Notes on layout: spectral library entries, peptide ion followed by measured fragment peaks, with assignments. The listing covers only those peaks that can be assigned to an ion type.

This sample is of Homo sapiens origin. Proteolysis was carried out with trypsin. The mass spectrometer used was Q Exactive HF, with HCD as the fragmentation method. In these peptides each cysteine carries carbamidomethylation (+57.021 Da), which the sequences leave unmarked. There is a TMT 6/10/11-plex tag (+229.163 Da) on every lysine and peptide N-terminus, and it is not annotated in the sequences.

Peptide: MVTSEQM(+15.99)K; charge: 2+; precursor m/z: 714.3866
230.17:30 (tag ion)
333.22:44 (a1)
361.22:100 (b1)
376.28:11 (y1)
432.29:20 (a2)
460.29:37 (b2)
648.36:4 (b4)
905.46:2 (b6)
950.47:11 (y6-18)
968.49:69 (y6)
1049.54:2 (y7-18)
1067.55:15 (y7)
Reliability: very likely, 95%

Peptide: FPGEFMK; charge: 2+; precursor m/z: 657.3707
120.08:11 (immonium F)
230.17:100 (tag ion)
284.12:8 (int. PGE)
334.14:1 (int. GEF)
349.24:25 (a1)
376.28:17 (y1)
377.24:18 (b1)
431.19:6 (int. PGEF)
507.32:9 (y2)
562.23:1 (int. PGEFM)
632.36:2 (a4)
654.38:8 (y3)
660.36:5 (b4)
779.43:2 (a5)
783.43:2 (y4)
807.42:3 (b5)
840.45:7 (y5)
937.50:24 (y6)
Reliability: near certain, 99%

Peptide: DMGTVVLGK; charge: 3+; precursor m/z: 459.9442
171.11:2 (int. LG)
230.17:29 (tag ion)
317.20:1 (a1)
345.20:18 (b1)
376.28:19 (y1)
433.30:100 (y2)
448.24:4 (a2)
476.24:14 (b2)
505.26:3 (a3)
533.26:27 (b3)
546.38:41 (y3)
606.31:28 (a4)
616.30:40 (b4-18)
634.31:77 (b4)
645.45:8 (y4)
705.38:22 (a5)
715.36:13 (b5-18)
733.37:36 (b5)
804.45:3 (a6)
832.44:7 (b6)
Reliability: near certain, 99%